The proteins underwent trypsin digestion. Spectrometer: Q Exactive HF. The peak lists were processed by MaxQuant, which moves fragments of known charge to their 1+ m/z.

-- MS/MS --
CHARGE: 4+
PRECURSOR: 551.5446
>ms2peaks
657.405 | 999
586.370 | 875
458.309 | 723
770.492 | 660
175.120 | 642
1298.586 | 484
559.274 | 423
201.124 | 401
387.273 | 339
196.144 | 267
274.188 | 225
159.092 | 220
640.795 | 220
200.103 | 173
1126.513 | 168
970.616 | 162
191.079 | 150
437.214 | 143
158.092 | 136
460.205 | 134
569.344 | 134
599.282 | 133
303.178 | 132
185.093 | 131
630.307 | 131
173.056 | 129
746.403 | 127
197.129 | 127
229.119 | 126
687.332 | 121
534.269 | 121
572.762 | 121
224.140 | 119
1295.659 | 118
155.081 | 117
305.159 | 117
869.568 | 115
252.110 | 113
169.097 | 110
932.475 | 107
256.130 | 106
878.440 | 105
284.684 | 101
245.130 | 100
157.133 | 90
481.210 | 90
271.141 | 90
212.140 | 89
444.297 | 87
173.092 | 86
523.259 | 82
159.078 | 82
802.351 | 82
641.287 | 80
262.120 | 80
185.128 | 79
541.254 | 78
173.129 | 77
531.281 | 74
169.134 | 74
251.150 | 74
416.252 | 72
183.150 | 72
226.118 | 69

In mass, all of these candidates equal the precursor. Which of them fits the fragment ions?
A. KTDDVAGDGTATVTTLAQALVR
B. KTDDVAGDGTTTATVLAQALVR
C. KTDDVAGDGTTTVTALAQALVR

Answer: B

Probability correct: 0.99
Explained peaks:
y(6) 657.405
y(5) 586.370
y(4) 458.309
y(7) 770.492
y(1) 175.120
b(5) 559.274
int TV 201.124
y(3) 387.273
y(2) 274.188
int AQ 200.103
y(9) 970.616
y(1)-NH3 158.092
b(4) 460.205
y(5)-NH3 569.344
b(6) 630.307
int GD 173.056
b(7) 687.332
b(12)-H2O++ 572.762
y(8) 869.568
int LA-CO 157.133
int AQA 271.141
b(2)-H2O 212.140
b(3)++ 173.092
int GT 159.078
b(8) 802.351
int LA 185.128
int TV-CO 173.129
a(5) 531.281